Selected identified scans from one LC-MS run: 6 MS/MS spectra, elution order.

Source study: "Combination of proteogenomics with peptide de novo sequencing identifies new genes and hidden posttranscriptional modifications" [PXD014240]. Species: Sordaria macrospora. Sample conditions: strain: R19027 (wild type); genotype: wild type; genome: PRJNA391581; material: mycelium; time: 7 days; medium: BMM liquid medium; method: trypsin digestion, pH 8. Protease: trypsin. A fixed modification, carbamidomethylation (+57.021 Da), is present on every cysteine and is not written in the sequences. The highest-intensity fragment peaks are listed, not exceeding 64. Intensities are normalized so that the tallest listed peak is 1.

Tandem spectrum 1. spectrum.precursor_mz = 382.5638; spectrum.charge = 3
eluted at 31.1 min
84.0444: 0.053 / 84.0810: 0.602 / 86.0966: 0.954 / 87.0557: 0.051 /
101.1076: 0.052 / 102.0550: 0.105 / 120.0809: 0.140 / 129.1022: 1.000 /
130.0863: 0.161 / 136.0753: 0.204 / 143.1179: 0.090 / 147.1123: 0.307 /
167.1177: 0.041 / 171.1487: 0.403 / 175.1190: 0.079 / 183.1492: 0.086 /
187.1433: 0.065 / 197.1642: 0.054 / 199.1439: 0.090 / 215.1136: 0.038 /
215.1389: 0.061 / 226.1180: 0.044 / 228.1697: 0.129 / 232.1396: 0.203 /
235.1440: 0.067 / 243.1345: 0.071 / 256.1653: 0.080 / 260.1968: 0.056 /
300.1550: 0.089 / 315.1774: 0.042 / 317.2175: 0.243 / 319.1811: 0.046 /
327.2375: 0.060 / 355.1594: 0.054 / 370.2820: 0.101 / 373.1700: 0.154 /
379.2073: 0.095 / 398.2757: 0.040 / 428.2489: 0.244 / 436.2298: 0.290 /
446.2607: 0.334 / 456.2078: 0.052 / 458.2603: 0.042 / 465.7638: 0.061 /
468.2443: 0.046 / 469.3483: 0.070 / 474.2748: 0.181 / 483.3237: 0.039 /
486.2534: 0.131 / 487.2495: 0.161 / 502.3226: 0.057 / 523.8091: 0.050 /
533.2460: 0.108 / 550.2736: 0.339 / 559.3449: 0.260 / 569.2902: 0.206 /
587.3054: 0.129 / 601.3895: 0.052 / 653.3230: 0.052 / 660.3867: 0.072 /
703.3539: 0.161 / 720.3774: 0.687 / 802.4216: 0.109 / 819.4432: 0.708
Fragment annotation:
* 86.0966 = imm L/I
* 819.4432 = y8
* 720.3774 = y7
* 84.0810 = imm K-17
* 171.1487 = a2
* 550.2736 = y5
* 436.2298 = y4
* 232.1396 = y2
* 474.2748 = y9^2
* 703.3539 = y7-17
* 120.0809 = imm F
* 228.1697 = VK internal
* 802.4216 = y8-17
* 533.2460 = y5-17
* 379.2073 = y3
* 199.1439 = b2
* 175.1190 = y1
* 465.7638 = y9-17^2
* 327.2375 = b3
* 101.1076 = imm K
* 87.0557 = imm N
* 523.8091 = y10^2
* 398.2757 = KVGI internal
* 483.3237 = b5
* 215.1136 = y2-17
Rank 1: VVKVGINGFGR - firm, 99%
Formula: C52H88N16O13 | Monoisotopic mass: 1144.6717 Da | Backbone bonds with an ion: 10 of 10 | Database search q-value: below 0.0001 | Residues whose order the peaks leave open: none

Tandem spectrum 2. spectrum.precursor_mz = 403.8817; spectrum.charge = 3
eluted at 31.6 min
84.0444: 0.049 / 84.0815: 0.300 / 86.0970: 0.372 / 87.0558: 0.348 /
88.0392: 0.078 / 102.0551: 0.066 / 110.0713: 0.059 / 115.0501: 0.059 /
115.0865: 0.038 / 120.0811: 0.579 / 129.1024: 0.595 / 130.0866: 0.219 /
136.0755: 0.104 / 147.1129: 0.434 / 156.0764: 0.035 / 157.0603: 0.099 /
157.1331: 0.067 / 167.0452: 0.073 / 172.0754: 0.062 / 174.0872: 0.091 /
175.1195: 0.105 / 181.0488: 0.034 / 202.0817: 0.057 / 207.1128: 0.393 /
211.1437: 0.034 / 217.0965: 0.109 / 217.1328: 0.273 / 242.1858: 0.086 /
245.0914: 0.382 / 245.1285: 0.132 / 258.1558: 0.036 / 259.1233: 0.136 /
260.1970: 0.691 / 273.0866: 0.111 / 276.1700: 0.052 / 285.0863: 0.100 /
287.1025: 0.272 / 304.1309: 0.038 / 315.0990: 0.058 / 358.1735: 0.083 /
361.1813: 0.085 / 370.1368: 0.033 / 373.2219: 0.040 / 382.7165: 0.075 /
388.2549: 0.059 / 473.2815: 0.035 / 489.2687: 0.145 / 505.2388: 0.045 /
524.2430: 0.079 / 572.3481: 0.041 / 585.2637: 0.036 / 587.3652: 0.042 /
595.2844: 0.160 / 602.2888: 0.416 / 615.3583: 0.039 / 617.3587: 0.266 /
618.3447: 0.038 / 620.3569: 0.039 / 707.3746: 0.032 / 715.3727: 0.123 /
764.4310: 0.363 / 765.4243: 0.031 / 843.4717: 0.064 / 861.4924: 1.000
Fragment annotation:
* 861.4924 = y7
* 260.1970 = y2
* 129.1024 = y1-18
* 120.0811 = imm F
* 147.1129 = y1
* 86.0970 = imm L/I
* 764.4310 = y6
* 87.0558 = a1
* 84.0815 = imm K-17
* 217.1328 = FP-28 internal
* 617.3587 = y5
* 130.0866 = y1-17
* 489.2687 = y4
* 245.1285 = FP internal
* 715.3727 = PFKNDL internal
* 174.0872 = a2
* 242.1858 = y2-18
* 361.1813 = b6^2
* 358.1735 = KND internal
* 88.0392 = imm D
* 382.7165 = y6^2
* 843.4717 = y7-18
* 202.0817 = b2
* 276.1700 = FK internal
* 505.2388 = FKND internal
* 373.2219 = PFK internal
Rank 1: NSFPFKNDLK - firm, 99%
Formula: C56H84N14O16 | Monoisotopic mass: 1208.6190 Da | Backbone bonds with an ion: 7 of 9 | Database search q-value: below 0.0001 | Residues whose order the peaks leave open: N1-S2, N7-D8

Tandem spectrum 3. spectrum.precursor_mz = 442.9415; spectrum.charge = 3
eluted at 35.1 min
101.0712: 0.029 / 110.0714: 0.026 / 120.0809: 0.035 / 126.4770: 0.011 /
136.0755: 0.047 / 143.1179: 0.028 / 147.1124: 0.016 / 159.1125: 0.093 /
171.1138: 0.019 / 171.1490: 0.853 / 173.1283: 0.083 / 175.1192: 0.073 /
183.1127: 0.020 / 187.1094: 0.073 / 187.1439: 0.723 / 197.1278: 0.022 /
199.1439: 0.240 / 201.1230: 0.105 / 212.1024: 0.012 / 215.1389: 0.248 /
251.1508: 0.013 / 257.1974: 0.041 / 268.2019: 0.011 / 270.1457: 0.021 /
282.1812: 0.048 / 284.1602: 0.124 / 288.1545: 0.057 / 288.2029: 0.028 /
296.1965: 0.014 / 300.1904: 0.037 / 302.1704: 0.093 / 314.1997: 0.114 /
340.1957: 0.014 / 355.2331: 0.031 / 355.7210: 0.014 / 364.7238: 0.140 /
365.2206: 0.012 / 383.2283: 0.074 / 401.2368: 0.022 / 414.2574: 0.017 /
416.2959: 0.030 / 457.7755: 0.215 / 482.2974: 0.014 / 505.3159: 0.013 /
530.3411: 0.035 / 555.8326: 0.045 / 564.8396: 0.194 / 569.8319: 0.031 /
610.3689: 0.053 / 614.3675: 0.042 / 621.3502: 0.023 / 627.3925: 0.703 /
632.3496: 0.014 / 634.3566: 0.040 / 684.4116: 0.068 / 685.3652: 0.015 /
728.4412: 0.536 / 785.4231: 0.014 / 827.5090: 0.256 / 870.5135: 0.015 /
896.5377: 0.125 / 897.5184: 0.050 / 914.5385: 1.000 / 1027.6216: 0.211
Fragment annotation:
* 914.5385 = y8
* 171.1490 = a2
* 187.1439 = TL-28 internal
* 627.3925 = y5
* 728.4412 = y6
* 827.5090 = y7
* 215.1389 = TL internal
* 199.1439 = b2
* 457.7755 = y8^2
* 1027.6216 = y9
* 564.8396 = y10^2
* 364.7238 = y6^2
* 896.5377 = y8-18
* 284.1602 = TLS-18 internal
* 314.1997 = y5^2
* 201.1230 = VT internal
* 159.1125 = SV-28 internal
* 302.1704 = TLS internal
* 173.1283 = VT-28 internal
* 175.1192 = y1
* 187.1094 = SV internal
* 288.1545 = SVT internal
* 610.3689 = y5-17
* 897.5184 = y8-17
* 282.1812 = b3-18
* 555.8326 = y10-18^2
* 614.3675 = y11^2
* 300.1904 = b3
* 530.3411 = y4
* 416.2959 = y3
* 288.2029 = y2
* 401.2368 = VTLS internal
* 197.1278 = TL-18 internal
* 270.1457 = SVT-18 internal
* 183.1127 = VT-18 internal
* 414.2574 = y7^2
* 482.2974 = b5-18
* 340.1957 = PNK internal
* 355.7210 = y6-18^2
* 505.3159 = y9-18^2
* 212.1024 = PN internal
Rank 1: VVTLSVTPNKLR - firm, 99%
Formula: C59H107N17O17 | Monoisotopic mass: 1325.8031 Da | Backbone bonds with an ion: 11 of 11 | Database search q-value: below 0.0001 | Residues whose order the peaks leave open: none

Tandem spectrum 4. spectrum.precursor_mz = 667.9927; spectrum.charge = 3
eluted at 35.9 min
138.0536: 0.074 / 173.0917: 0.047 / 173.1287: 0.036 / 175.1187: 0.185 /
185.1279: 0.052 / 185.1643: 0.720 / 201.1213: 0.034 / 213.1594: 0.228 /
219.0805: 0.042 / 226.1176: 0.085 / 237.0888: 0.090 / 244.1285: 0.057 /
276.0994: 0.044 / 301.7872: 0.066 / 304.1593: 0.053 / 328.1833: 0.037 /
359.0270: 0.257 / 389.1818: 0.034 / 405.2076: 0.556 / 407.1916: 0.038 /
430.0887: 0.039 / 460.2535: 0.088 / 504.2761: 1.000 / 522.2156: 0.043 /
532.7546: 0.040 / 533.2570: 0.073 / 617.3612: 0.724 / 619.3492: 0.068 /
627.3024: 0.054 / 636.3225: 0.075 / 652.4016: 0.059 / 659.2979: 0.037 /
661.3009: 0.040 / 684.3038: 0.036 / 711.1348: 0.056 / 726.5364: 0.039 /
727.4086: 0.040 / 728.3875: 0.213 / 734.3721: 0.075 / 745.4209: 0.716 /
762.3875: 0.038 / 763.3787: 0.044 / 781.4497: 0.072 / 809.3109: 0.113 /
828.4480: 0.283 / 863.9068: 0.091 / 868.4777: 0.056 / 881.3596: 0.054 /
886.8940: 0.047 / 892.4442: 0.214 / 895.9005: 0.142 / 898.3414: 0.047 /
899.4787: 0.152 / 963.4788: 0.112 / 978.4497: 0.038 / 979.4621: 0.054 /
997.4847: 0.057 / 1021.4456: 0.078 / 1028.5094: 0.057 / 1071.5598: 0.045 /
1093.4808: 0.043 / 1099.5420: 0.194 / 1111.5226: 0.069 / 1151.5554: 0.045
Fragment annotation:
* 504.2761 = y4
* 617.3612 = y5
* 185.1643 = a2
* 745.4209 = y6
* 405.2076 = y3
* 213.1594 = b2
* 892.4442 = y7
* 728.3875 = y6-17
* 175.1187 = y1
* 963.4788 = y8
* 1021.4456 = b9-18
* 734.3721 = b6
* 619.3492 = b5
* 244.1285 = y4-17^2
* 304.1593 = y2
* 886.8940 = y15-17^2
* 173.0917 = TA internal
* 276.0994 = M[+15.9949]Q internal
* 1093.4808 = b10-17
* 522.2156 = DKYD internal
* 219.0805 = AM[+15.9949] internal
* 727.4086 = y6-18
* 407.1916 = DKY internal
* 328.1833 = b3
* 684.3038 = b12-18^2
* 173.1287 = VT-28 internal
* 389.1818 = M[+15.9949]QL internal
* 201.1213 = VT internal
Rank 1: VIDKYDM[+15.9949]GTAM[+15.9949]QLVTER - firm, 99%
Formula: C84H140N22O30S2 | Monoisotopic mass: 2000.9547 Da | Backbone bonds with an ion: 12 of 16 | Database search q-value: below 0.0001 | Residues whose order the peaks leave open: V1-I2, K4-Y5, M7-T9

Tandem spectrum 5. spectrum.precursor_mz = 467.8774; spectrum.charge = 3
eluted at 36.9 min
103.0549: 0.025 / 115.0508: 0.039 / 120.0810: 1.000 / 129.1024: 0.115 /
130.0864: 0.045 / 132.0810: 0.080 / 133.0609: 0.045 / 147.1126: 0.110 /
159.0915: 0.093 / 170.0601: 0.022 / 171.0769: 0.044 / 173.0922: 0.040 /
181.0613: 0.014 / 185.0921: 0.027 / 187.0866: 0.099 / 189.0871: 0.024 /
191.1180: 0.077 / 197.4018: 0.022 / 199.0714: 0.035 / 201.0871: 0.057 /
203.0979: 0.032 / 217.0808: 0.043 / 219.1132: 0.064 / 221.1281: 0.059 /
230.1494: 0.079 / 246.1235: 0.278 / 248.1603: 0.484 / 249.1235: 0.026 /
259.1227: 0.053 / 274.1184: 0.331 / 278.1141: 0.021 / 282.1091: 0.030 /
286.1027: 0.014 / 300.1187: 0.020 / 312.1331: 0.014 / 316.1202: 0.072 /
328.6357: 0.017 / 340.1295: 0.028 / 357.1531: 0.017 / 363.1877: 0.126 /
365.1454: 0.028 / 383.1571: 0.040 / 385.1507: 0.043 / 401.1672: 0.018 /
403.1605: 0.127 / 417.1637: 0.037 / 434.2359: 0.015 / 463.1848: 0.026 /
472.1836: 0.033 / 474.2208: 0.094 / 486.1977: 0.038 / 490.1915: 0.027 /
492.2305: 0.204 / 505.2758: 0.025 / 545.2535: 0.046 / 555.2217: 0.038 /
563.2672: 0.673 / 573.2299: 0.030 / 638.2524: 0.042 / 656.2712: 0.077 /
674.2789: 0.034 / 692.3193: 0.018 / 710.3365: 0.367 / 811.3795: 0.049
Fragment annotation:
* 120.0810 = imm F
* 563.2672 = y5
* 248.1603 = y2
* 710.3365 = y6
* 274.1184 = b2
* 246.1235 = a2
* 492.2305 = y4
* 403.1605 = b3
* 363.1877 = y3
* 129.1024 = y1-18
* 147.1126 = y1
* 474.2208 = y4-18
* 159.0915 = imm W
* 230.1494 = y2-18
* 191.1180 = FA-28 internal
* 219.1132 = FA internal
* 221.1281 = TF-28 internal
* 201.0871 = AE internal
* 811.3795 = y7
* 545.2535 = y5-18
* 130.0864 = y1-17
* 171.0769 = ST-18 internal
* 385.1507 = b3-18
* 217.0808 = ES internal
* 173.0922 = y3-18^2
* 417.1637 = AEDT internal
* 199.0714 = ES-18 internal
* 674.2789 = b6-18
* 472.1836 = b4-18
* 573.2299 = b5-18
* 490.1915 = b4
* 463.1848 = FAED internal
* 249.1235 = TF internal
* 189.0871 = ST internal
* 692.3193 = y6-18
Rank 1: SWESTTFAEDTK - firm, 99%
Formula: C61H88N14O24 | Monoisotopic mass: 1400.6096 Da | Backbone bonds with an ion: 10 of 11 | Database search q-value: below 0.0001 | Residues whose order the peaks leave open: S1-W2

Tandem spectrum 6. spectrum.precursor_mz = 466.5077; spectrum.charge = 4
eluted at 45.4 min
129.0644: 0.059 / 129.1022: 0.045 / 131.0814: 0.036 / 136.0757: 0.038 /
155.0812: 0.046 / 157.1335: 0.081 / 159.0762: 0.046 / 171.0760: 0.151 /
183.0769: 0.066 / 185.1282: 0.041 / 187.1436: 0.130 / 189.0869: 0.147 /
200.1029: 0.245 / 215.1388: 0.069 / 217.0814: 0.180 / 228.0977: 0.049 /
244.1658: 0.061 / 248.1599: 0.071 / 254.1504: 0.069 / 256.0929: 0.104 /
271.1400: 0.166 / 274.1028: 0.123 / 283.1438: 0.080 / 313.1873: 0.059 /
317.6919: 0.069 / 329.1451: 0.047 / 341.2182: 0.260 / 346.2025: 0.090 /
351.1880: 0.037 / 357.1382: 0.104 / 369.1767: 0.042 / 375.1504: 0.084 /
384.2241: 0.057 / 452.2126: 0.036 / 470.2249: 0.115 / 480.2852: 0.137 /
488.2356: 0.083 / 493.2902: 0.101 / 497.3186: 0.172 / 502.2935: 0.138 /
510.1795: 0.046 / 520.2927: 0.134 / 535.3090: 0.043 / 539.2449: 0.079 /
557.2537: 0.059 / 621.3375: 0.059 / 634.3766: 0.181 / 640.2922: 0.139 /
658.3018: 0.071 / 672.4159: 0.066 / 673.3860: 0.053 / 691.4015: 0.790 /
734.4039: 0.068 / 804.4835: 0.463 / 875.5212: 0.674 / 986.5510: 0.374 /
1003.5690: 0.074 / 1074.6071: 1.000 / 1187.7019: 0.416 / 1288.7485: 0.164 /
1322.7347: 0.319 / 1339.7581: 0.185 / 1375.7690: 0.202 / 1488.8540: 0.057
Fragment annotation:
* 1074.6071 = y10
* 691.4015 = y6
* 875.5212 = y8
* 804.4835 = y7
* 1187.7019 = y11
* 986.5510 = y9-17
* 341.2182 = y3
* 200.1029 = AQ internal
* 1375.7690 = y13
* 634.3766 = y5
* 217.0814 = b2
* 497.3186 = y4
* 271.1400 = AQA internal
* 1288.7485 = y12
* 189.0869 = a2
* 502.2935 = y9^2
* 187.1436 = TL-28 internal
* 274.1028 = b3
* 470.2249 = b5-18
* 357.1382 = b4-18
* 256.0929 = b3-18
* 346.2025 = y6^2
* 375.1504 = b4
* 488.2356 = b5
* 157.1335 = LA-28 internal
* 1003.5690 = y9
* 658.3018 = b7-18
* 215.1388 = TL internal
* 317.6919 = y5^2
* 244.1658 = y2
* 313.1873 = LAQ internal
* 557.2537 = b6-18
* 1488.8540 = y14
* 384.2241 = LAQA internal
* 159.0762 = GT internal
* 129.1022 = y1-18
* 185.1282 = LA internal
* 351.1880 = GHR internal
* 131.0814 = GT-28 internal
Rank 1: TDGTLSTLAQAIGHRPPK - firm, 99%
Formula: C80H135N25O26 | Monoisotopic mass: 1862.0010 Da | Backbone bonds with an ion: 15 of 17 | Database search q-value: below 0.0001 | Residues whose order the peaks leave open: T1-D2, P17-K18